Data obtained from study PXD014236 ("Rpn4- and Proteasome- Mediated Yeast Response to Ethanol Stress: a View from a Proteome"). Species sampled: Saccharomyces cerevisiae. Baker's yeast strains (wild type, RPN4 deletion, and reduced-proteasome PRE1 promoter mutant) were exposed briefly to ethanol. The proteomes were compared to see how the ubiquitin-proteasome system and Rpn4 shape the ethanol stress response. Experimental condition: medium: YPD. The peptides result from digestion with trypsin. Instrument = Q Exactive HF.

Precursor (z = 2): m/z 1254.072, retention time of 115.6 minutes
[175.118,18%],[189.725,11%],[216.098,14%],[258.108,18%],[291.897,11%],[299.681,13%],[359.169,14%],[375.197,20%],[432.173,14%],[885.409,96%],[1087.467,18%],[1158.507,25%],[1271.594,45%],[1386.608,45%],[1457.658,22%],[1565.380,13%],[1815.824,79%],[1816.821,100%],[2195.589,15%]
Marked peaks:
y1	175.118
y3	375.197
y7	885.409
y9	1087.467
y10	1158.507
y11	1271.594
y12	1386.608
y13	1457.658
y16	1815.824
int(SQ)	216.098
int(QE)	258.108
int(FPN)	359.169
int(SSQE)	432.173
y16 isotope	1816.821
Putative IDs:
1. ISSQEFPNFADLASDFYAEAER (0.90)
Modifications: none
Matched intensity: 89%
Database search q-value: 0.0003
Protein's organism: Saccharomyces cerevisiae
Stretches of unproven order: I1-F6, P7-F9, S14-D15, F16-E19, A20-E21